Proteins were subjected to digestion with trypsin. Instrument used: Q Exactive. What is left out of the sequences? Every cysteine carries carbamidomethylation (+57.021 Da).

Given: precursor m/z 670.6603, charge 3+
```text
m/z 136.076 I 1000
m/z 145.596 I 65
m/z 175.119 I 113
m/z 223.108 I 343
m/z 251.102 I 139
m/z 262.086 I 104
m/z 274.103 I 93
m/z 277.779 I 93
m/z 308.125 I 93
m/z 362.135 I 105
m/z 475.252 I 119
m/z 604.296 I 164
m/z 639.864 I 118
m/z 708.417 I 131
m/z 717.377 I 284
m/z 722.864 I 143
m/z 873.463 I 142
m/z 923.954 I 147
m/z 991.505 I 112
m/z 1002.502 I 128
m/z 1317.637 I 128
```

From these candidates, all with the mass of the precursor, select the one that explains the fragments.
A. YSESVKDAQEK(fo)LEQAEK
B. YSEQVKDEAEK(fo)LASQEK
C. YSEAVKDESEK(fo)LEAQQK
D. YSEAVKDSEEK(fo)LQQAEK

A: YSESVKDAQEK(fo)LEQAEK.

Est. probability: 85%
Interpreted peaks:
136.076 → Imm-Y
223.108 → a2
717.377 → y6
604.296 → y5
923.954 → y16²⁺
722.864 → y12²⁺
873.463 → y7
251.102 → b2
1002.502 → y8
475.252 → y4
362.135 → b3-H2O